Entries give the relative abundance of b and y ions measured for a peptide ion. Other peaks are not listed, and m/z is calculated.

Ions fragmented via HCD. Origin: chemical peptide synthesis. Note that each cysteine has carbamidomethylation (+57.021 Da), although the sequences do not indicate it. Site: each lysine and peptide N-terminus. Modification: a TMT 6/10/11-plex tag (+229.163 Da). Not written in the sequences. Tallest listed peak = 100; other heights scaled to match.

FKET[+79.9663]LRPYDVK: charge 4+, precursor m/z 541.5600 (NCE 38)
238.176 / 2 "y2++"
367.752 / 13 "b2++"
376.276 / 54 "y1"
377.239 / 6 "b1"
425.747 / 20 "y5++"
432.273 / 42 "b3++"
438.584 / 38 "b6+++"
475.344 / 100 "y2"
503.798 / 24 "y6++"
522.780 / 4 "b4++"
525.290 / 2 "b8+++"
560.340 / 95 "y7++"
579.322 / 2 "b5++"
590.371 / 36 "y3"
657.373 / 4 "b6++"
753.434 / 10 "y4"
787.431 / 4 "b8++"
850.487 / 56 "y5"

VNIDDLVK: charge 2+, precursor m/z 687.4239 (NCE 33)
329.239 / 63 "b1"
376.276 / 72 "y1"
443.282 / 33 "b2"
475.344 / 24 "y2"
556.366 / 22 "b3"
588.428 / 94 "y3"
671.393 / 65 "b4"
703.455 / 64 "y4"
786.419 / 100 "b5"
818.482 / 36 "y5"
899.504 / 40 "b6"
931.566 / 16 "y6"
998.572 / 43 "b7"
1045.609 / 71 "y7"

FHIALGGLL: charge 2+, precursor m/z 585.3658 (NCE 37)
132.102 / 5 "y1"
245.186 / 7 "y2"
349.713 / 86 "b4++"
377.239 / 11 "b1"
406.255 / 11 "b5++"
434.766 / 25 "b6++"
463.276 / 26 "b7++"
514.298 / 100 "b2"
627.382 / 25 "b3"
698.419 / 29 "b4"
811.503 / 5 "b5"
868.524 / 5 "b6"
925.546 / 14 "b7"

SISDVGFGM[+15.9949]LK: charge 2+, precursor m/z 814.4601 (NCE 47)
317.202 / 100 "b1"
376.276 / 40 "y1"
430.286 / 25 "b2"
489.360 / 13 "y2"
517.318 / 12 "b3"
632.345 / 86 "b4"
731.414 / 9 "b5"
788.435 / 15 "b6"
935.504 / 4 "b7"
992.525 / 5 "b8"

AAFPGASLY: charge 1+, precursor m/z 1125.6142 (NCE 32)
301.207 / 18 "b1"
372.244 / 65 "b2"
519.313 / 100 "b3"
607.309 / 33 "y6"
616.366 / 2 "b4"
673.387 / 14 "b5"
744.424 / 21 "b6"
754.377 / 9 "y7"
831.456 / 29 "b7"
944.540 / 15 "b8"

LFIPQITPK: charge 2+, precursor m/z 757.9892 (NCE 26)
343.254 / 15 "b1"
376.276 / 2 "y1"
456.789 / 6 "y6++"
473.328 / 32 "y2"
490.323 / 26 "b2"
513.331 / 2 "y7++"
574.376 / 13 "y3"
603.407 / 89 "b3"
687.460 / 5 "y4"
815.519 / 2 "y5"
828.518 / 4 "b5"
912.572 / 100 "y6"
941.602 / 8 "b6"
1025.656 / 8 "y7"
1042.650 / 16 "b7"
1172.724 / 10 "y8"

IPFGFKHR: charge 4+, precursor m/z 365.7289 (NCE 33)
175.119 / 12 "y1"
312.178 / 3 "y2"
335.222 / 6 "y3++"
343.254 / 100 "b1"
408.756 / 8 "y4++"
437.266 / 75 "y5++"
440.307 / 1 "b2"
510.801 / 19 "y6++"
559.327 / 1 "y7++"
644.397 / 2 "b4"

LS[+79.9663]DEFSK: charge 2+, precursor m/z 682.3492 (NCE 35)
343.254 / 100 "b1"
376.276 / 66 "y1"
463.308 / 53 "y2"
510.253 / 11 "b2"
610.376 / 60 "y3"
625.280 / 26 "b3"
739.419 / 92 "y4"
754.322 / 9 "b4"
854.446 / 40 "y5"
901.391 / 5 "b5"
1021.444 / 4 "y6"

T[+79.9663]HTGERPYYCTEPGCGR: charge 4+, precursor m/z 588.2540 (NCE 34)
175.119 / 3 "y1"
232.140 / 3 "y2"
273.626 / 30 "y5++"
274.625 / 4 "b2++"
325.149 / 2 "b3++"
392.171 / 4 "y3"
411.184 / 3 "b1"
417.862 / 3 "b8+++"
449.193 / 17 "y4"
472.217 / 5 "b9+++"
496.232 / 4 "b6++"
525.560 / 1 "b10+++"
546.245 / 100 "y5"
548.243 / 6 "b2"
626.290 / 9 "b8++"
675.288 / 6 "y6"
707.821 / 13 "b9++"
758.327 / 2 "y12++"
776.336 / 5 "y7"
787.837 / 7 "b10++"
838.360 / 2 "b11++"
851.359 / 4 "y14++"
901.883 / 2 "y15++"
902.882 / 3 "b12++"

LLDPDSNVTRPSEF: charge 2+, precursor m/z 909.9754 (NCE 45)
166.086 / 6 "y1"
295.129 / 3 "y2"
343.254 / 85 "b1"
382.161 / 3 "y3"
456.338 / 30 "b2"
479.214 / 21 "y4"
571.365 / 100 "b3"
635.315 / 6 "y5"
668.418 / 2 "b4"
736.362 / 5 "y6"
783.445 / 16 "b5"
835.431 / 3 "y7"
870.477 / 4 "b6"
949.474 / 1 "y8"
984.520 / 8 "b7"
1036.506 / 28 "y9"
1151.533 / 2 "y10"
1248.585 / 26 "y11"